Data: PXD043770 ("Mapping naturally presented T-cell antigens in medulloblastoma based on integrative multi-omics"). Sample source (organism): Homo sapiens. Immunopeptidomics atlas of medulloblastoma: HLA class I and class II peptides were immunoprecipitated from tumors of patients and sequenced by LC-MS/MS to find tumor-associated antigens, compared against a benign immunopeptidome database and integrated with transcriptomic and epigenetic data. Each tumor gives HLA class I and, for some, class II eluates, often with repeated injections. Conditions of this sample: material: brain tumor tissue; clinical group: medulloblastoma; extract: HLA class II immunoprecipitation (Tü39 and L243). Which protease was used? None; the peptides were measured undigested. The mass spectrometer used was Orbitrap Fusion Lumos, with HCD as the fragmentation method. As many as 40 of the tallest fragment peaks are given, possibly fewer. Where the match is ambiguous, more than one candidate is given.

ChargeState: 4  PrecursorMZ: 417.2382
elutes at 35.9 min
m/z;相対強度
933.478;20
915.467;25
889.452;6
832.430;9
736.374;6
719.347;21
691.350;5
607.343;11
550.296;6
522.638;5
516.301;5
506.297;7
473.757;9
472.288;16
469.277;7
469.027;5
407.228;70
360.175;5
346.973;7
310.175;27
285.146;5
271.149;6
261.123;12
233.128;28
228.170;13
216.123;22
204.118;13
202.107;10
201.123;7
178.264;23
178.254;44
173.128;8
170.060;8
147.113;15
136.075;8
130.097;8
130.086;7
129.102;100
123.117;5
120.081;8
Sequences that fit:
- VKPTYRNSITVPYK - confident, 99%
Chemical formula: C77H124N20O21
Calculated mass: 1664.9250 Da
Matched intensity: 48%
Backbone bonds with an ion: 7 of 13
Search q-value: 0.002
Organism: Homo sapiens
Precursor neutral mass: 1664.924 Da
Order taken from the database: V1-K2, P3-S8
Peak assignments: 129.102: y1-H2O, 407.228: y3, 310.175: y2, 719.347: internal PTYRNS, 147.113: y1, 228.170: b2, 204.118: y3++, 607.343: y5, 473.757: b8++, 136.075: Y immonium, 130.086: y1-NH3, 506.297: y4